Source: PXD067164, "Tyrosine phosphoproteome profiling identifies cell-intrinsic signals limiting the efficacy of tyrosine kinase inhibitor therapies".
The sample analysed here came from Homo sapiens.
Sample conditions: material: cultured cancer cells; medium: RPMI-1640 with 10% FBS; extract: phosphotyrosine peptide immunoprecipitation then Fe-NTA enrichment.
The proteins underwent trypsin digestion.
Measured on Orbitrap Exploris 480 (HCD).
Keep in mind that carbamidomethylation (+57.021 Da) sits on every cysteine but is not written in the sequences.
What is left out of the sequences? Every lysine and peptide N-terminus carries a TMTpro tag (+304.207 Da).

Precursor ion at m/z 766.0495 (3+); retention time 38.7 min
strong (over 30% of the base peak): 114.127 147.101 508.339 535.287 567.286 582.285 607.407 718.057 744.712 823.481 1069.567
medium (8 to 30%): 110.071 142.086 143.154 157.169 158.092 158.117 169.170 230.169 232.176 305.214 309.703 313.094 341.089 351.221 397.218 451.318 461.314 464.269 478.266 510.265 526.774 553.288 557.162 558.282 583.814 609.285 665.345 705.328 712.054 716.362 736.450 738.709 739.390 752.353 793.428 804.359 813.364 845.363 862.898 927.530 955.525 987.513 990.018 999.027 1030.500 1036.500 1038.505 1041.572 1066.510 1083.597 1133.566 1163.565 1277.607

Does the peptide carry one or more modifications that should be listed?
Yes, it bears oxidation on M4 and phosphorylation on Y9.

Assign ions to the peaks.
451.318 y1 +K | 508.339 y2 +G | 607.407 y3 +V | 736.450 y4 +E | 823.481 y5 +S | 1066.510 y6 +Y[+79.9663] | 1163.565 y7 +P | 582.285 y7++ | 1277.607 y8 +N | 752.353 y10++ +PE | 461.314 b1 +R | 793.428 b4 +GQM[+15.9949] | 397.218 b4++ | 510.265 b6++ +PE | 1133.566 b7 +N | 567.286 b7++ | 845.363 b11++ | 955.525 b6-CH4SO | 1069.567 b7-CH4SO | 558.282 b7-H2O++ | 744.712 precursor-CH4SO+++ | 557.162 int. PY[+79.9663]SE | 305.214 intact tag

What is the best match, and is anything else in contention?
RGQM[+15.9949]PENPY[+79.9663]SEVGK
Confidence: confident
Other possibilities: nothing close

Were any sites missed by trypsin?
1 skipped, after R1.

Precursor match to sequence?
Expected m/z 766.0478; deviation +2.2 ppm.

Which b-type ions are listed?
b1, b4, b6, b7 and b11.